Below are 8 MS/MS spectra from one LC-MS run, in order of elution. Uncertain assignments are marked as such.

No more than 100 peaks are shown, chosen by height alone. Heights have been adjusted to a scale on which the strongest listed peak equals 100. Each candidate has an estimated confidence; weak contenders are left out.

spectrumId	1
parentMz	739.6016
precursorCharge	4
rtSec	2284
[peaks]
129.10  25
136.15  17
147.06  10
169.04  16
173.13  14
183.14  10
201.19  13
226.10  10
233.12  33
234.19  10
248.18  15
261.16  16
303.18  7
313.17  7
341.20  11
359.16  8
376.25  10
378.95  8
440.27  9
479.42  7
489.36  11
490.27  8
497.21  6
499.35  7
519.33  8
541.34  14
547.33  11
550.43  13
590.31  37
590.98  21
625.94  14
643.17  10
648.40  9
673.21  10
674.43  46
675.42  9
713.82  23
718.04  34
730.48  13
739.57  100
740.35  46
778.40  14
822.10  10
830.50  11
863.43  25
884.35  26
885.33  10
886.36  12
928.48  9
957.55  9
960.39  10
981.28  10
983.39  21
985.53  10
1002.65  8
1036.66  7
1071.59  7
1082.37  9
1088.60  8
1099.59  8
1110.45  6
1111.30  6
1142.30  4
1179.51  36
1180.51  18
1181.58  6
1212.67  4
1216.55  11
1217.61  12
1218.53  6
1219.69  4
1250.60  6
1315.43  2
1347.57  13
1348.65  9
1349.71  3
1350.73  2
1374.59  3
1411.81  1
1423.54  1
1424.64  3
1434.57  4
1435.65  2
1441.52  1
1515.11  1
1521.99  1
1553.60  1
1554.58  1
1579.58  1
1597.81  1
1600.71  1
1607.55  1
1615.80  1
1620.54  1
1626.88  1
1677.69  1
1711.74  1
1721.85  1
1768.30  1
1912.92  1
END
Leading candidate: unidentified

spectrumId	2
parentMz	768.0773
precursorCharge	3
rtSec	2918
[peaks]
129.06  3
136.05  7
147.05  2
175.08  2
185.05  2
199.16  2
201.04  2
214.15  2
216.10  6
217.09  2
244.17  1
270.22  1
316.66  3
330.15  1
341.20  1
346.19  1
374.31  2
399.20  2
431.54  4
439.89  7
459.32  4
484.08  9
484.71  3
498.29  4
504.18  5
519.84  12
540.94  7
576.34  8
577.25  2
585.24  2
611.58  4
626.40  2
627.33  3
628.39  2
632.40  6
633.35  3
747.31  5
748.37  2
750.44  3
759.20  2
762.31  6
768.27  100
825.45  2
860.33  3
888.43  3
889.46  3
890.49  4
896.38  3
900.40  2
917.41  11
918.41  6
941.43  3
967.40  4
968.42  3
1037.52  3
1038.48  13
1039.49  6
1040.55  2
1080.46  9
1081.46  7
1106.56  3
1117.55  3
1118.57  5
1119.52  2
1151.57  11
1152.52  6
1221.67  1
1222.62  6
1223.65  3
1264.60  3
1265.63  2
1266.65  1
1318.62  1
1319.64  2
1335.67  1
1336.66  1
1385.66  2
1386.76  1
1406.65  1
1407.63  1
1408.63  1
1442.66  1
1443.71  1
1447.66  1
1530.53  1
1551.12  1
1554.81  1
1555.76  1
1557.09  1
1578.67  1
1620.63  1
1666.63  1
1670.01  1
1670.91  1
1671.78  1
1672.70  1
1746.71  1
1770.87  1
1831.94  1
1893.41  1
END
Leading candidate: RIIN(+0.98)EPTAAALAYGLDKGTGNR
Assignment confidence: 95%
Close rivals: nothing close
Calculated monoisotopic mass: 2301.2077 Da | Share of listed intensity explained: 49% | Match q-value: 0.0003 | Stretches of unproven order: R1-I2, I3-N4, L11-A12, G18-T19, G20-N21
Labelled peaks: 175.08: y1, 346.19: y3, 504.18: y5, 632.40: y6, 316.66: y6++, 747.31: y7, 374.31: y7++, 860.33: y8, 917.41: y9, 459.32: y9++, 1080.46: y10, 540.94: y10++, 1264.60: y12, 1335.67: y13, 1406.65: y14, 1578.67: y16, 270.22: b2, 498.29: b4, 627.33: b5, 825.45: b7, 896.38: b8, 967.40: b9, 484.08: b9++, 1038.48: b10, 519.84: b10++, 1222.62: b12, 611.58: b12++, 1385.66: b13, 1442.66: b14, 1555.76: b15, 1670.91: b16, 1318.62: y13-NH3, 129.06: a1, 1151.57: b11 or y11, 762.31: precursor-H2O+++, 136.05: imm(Y), 633.35: y6 iso1, 748.37: y7 iso1, 918.41: y9 iso1, 968.42: b9 iso1, 1039.49: b10 iso1, 1081.46: y10 iso1, 1223.65: b12 iso1, 1265.63: y12 iso1, 1336.66: y13 iso1, 1386.76: b13 iso1, 1407.63: y14 iso1, 1443.71: b14 iso1, 1671.78: b16 iso1

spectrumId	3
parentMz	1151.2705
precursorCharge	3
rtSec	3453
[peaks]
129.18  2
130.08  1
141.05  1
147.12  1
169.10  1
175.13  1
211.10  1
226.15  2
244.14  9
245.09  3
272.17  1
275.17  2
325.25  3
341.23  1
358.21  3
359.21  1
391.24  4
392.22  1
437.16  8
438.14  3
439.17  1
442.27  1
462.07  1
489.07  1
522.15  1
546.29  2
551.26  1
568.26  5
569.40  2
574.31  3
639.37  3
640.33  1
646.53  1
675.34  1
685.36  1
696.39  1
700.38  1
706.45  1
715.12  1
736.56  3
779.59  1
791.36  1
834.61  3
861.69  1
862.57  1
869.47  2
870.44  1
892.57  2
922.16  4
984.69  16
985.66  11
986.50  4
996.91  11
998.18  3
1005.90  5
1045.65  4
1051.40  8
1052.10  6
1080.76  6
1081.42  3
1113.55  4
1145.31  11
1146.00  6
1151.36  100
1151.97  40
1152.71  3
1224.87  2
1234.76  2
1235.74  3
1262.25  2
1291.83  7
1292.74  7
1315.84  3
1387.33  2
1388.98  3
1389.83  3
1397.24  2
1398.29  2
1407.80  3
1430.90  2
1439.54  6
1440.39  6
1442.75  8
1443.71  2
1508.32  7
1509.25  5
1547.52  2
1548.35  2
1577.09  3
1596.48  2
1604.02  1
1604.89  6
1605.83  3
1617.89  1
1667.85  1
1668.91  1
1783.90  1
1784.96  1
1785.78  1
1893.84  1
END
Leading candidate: IWHHTFYN(+0.98)ELRVAPEEHPVLLTEAPLNPK
Assignment confidence: 35%
Close rivals: IWHHTFYNELRVAPEEHPVLLTEAPLNPK at M+1, probability 10%; IWHHTFYNELRVAPEEHPVLLTEAPLN(+0.98)PK, probability 5%
Labelled peaks for the first candidate: 147.12: y1, 244.14: y2, 358.21: y3, 568.26: y5, 639.37: y6, 869.47: y8, 1291.83: y12, 779.59: y14++, 1783.90: y16, 892.57: y16++, 1315.84: y23++, 1439.54: y25++, 1508.32: y26++, 1005.90: y26+++, 1577.09: y27++, 1113.55: y28+++, 437.16: b3, 574.31: b4, 675.34: b5, 1080.76: b17++, 1235.74: b20++, 1442.75: b24++, 1604.89: b27++, 129.18: y1-H2O, 226.15: y2-H2O, 341.23: y3-NH3, 1430.90: y25-H2O++, 272.17: a2, 546.29: a4, 1145.31: precursor-H2O+++, 438.14: b3 iso1, 569.40: y5 iso1, 640.33: y6 iso1, 1292.74: y12 iso1, 1784.96: y16 iso1

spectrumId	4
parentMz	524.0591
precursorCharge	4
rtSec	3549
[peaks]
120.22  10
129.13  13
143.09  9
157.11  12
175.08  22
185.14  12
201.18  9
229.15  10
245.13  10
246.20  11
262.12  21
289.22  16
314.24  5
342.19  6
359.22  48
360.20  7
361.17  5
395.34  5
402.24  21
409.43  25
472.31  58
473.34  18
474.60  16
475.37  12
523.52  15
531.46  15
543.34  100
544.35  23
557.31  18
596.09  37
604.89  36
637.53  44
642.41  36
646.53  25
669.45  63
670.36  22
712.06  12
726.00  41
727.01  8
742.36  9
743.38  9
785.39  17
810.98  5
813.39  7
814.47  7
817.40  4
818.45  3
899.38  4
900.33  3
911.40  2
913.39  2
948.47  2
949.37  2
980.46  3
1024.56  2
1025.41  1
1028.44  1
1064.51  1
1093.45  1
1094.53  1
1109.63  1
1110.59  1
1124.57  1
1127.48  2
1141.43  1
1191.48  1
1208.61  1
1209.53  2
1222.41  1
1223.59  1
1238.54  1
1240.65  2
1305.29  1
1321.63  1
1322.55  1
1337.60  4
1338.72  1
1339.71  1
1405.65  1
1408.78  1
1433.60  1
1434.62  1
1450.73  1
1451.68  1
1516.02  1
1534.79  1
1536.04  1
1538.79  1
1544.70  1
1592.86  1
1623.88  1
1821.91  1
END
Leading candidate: KGKLPIVNENDELVAIIAR at M+1
Assignment confidence: 95%
Close rivals: nothing close
Calculated monoisotopic mass: 2091.2052 Da | Share of listed intensity explained: 63% | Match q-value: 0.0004 | Stretches of unproven order: K1-K3, L4-P5, V7-E9, N10-D11
Labelled peaks: 175.08: y1, 246.20: y2, 359.22: y3, 472.31: y4, 543.34: y5, 642.41: y6, 557.31: y10++, 785.39: y14++, 314.24: b3, 637.53: b6, 1208.61: b11, 604.89: b11++, 1337.60: b12, 669.45: b12++, 1450.73: b13, 726.00: b13++, 810.98: b15++, 157.11: y1-H2O, 229.15: y2-NH3, 342.19: y3-NH3, 596.09: b11-H2O++, 360.20: y3 iso1, 473.34: y4 iso1, 544.35: y5 iso1, 1451.68: b13 iso1

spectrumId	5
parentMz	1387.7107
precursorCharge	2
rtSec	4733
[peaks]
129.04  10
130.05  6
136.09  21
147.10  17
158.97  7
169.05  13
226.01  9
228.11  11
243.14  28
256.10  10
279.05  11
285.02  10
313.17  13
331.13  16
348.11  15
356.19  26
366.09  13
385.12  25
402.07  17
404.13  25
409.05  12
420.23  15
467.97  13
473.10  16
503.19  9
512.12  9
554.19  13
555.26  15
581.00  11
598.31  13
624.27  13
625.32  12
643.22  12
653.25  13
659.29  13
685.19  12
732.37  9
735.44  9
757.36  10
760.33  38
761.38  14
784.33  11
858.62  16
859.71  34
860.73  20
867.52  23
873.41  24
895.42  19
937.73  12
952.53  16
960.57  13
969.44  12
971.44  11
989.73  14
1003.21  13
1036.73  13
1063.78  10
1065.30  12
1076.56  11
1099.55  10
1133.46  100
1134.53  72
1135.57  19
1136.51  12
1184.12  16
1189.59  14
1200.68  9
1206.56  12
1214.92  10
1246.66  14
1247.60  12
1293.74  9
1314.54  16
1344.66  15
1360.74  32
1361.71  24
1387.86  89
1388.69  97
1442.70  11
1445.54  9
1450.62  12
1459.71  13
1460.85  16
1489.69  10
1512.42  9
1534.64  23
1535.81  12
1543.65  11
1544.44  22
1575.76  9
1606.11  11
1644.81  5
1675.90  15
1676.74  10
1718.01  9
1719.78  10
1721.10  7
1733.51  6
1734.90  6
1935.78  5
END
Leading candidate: AK(+43.01)IELSSAQQTDVNLPYITADATGPK
Assignment confidence: 85%
Close rivals: nothing close
Calculated monoisotopic mass: 2773.4134 Da | Share of listed intensity explained: 36% | Stretches of unproven order: A1-K2, E4-L5, S7-Q9, P16-Y17, A20-D21, T23-P25
Labelled peaks: 147.10: y1, 402.07: y4, 473.10: y5, 659.29: y7, 760.33: y8, 873.41: y9, 1133.46: y11, 1246.66: y12, 1360.74: y13, 1459.71: y14, 1675.90: y16, 243.14: b2, 356.19: b3, 598.31: b5, 685.19: b6, 971.44: b9, 1099.55: b10, 1200.68: b11, 129.04: y1-H2O, 385.12: y4-NH3, 1442.70: y14-NH3, 226.01: b2-NH3 or y2-H2O, 136.09: imm(Y), 761.38: y8 iso1, 1134.53: y11 iso1, 1247.60: y12 iso1, 1361.71: y13 iso1, 1676.74: y16 iso1

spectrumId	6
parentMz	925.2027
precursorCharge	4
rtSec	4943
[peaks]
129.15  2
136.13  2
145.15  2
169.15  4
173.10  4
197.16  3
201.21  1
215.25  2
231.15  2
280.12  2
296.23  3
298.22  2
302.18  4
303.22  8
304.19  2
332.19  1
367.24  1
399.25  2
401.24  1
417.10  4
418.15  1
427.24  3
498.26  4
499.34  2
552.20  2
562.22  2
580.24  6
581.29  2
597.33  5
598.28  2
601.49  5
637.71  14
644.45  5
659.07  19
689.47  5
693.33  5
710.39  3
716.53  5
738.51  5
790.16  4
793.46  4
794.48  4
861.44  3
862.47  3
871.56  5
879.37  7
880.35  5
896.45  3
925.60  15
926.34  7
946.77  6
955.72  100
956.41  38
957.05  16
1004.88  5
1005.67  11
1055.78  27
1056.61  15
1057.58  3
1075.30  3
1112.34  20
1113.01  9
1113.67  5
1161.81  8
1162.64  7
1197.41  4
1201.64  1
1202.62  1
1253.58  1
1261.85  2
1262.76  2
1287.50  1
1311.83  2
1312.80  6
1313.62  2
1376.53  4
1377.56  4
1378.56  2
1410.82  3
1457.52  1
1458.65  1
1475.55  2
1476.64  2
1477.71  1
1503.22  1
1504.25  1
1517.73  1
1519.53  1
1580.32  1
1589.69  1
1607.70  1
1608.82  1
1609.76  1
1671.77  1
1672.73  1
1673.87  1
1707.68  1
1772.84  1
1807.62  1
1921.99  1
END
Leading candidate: TAEDYLGEPVTEAVITVPAYFN(+0.98)DAQRQATKDAGR
Assignment confidence: 70%
Close rivals: TAEDYLGEPVTEAVITVPAYFNDAQRQ(+0.98)ATKDAGR, probability 15%; TAEDYLGEPVTEAVITVPAYFNDAQ(+0.98)RQATKDAGR, probability 15%
Labelled peaks for the first candidate: 303.22: y3, 601.49: y11++, 659.07: y12++, 716.53: y13++, 790.16: y14++, 871.56: y15++, 955.72: y17++, 637.71: y17+++, 1004.88: y18++, 1055.78: y19++, 1112.34: y20++, 1161.81: y21++, 1197.41: y22++, 1261.85: y23++, 173.10: b2, 302.18: b3, 417.10: b4, 580.24: b5, 693.33: b6, 879.37: b8, 1376.53: b13, 1113.67: y10-NH3, 861.44: b8-H2O, 145.15: a2, 136.13: imm(Y), 581.29: b5 iso1, 880.35: b8 iso1, 1377.56: b13 iso1

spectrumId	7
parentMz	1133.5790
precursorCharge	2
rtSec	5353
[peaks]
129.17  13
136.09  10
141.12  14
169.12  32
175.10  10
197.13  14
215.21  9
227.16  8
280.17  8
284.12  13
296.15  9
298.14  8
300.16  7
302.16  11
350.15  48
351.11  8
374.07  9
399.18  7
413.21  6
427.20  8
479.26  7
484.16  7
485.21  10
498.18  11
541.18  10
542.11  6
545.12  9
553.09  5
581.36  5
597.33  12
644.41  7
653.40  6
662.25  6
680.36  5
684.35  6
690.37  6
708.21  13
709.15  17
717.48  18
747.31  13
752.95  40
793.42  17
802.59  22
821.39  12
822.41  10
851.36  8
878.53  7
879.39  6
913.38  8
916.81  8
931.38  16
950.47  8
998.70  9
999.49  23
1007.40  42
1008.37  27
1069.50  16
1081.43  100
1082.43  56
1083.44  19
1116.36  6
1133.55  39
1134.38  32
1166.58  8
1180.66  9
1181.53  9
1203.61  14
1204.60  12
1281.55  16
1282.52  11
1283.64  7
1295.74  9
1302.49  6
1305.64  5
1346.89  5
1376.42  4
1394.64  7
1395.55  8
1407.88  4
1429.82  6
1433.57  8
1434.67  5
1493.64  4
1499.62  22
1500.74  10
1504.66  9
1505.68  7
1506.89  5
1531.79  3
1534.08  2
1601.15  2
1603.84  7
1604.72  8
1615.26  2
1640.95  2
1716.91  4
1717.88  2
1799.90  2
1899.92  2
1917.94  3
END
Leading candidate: KTAEDYLGEPVTEAVITVPAY
Assignment confidence: 99%
Close rivals: nothing close
Calculated monoisotopic mass: 2265.1416 Da | Share of listed intensity explained: 32% | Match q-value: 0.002 | Stretches of unproven order: K1-D5, P10-V11, T12-E13, T17-V18, P19-Y21
Labelled peaks: 350.15: y3, 545.12: b5, 708.21: b6, 821.39: b7, 878.53: b8, 1007.40: b9, 1203.61: b11, 1433.57: b13, 717.48: b13++, 1504.66: b14, 752.95: b14++, 1603.84: b15, 802.59: b15++, 1716.91: b16, 284.12: b3-NH3, 413.21: b4-NH3, 690.37: b6-H2O, 1799.90: b17-H2O, 1899.92: b18-NH3, 680.36: a6, 793.42: a7, 136.09: imm(Y), 351.11: y3 iso1, 1008.37: b9 iso1, 1204.60: b11 iso1, 1434.67: b13 iso1, 1505.68: b14 iso1, 1604.72: b15 iso1, 1717.88: b16 iso1

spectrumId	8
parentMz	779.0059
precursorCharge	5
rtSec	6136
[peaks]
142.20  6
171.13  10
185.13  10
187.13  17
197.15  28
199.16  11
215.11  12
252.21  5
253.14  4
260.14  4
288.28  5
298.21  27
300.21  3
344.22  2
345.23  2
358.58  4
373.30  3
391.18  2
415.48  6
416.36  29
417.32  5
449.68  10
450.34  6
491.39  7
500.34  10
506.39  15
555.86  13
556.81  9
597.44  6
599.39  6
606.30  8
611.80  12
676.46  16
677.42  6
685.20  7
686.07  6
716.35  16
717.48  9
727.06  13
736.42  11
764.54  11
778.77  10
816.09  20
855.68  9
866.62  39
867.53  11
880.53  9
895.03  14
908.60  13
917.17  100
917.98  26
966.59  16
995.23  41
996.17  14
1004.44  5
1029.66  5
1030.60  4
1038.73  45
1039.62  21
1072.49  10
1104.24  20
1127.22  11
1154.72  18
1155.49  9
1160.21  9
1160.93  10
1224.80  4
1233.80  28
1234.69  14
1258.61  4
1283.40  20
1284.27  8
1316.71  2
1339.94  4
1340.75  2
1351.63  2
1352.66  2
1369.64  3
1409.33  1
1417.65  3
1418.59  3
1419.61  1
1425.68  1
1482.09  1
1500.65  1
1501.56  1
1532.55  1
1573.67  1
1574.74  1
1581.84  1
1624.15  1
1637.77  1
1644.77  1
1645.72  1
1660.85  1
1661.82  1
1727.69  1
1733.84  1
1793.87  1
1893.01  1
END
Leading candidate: unknown

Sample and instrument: Protease: trypsin. The instrument in this experiment was Orbitrap Fusion; ions were fragmented by HCD. Fragments were measured at unit resolution, so match them within 0.5 m/z.